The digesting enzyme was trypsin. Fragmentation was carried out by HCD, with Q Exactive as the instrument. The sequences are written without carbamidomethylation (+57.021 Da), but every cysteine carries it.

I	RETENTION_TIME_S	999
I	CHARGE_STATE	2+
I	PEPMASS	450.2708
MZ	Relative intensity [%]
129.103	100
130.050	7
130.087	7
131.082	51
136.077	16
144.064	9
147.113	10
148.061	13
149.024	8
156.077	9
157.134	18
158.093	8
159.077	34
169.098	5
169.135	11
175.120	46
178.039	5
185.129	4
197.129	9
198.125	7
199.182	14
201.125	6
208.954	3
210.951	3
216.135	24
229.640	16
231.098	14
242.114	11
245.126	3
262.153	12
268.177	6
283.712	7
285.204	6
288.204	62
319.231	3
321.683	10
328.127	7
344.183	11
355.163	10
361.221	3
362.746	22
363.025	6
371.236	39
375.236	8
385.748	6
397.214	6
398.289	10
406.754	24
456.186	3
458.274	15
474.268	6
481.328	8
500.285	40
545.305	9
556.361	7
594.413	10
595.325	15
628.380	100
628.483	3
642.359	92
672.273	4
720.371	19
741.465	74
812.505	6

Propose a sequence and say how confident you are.
SALKRPVE
How sure: secure

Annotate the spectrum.
130.050 = y1-H2O, 131.082 = a2, 148.061 = y1, 159.077 = b2, 344.183 = y3, 371.236 = y6++, 398.289 = int. LKR, 406.754 = y7++, 481.328 = int. KRPV, 500.285 = y4, 556.361 = b5, 628.380 = y5, 741.465 = y6, 812.505 = y7

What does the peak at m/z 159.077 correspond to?
m/z 159.077 is assigned as b2, that is, the first 2 residues (SA), charge 1+.

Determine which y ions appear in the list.
y1, y3, y4, y5, y6 and y7.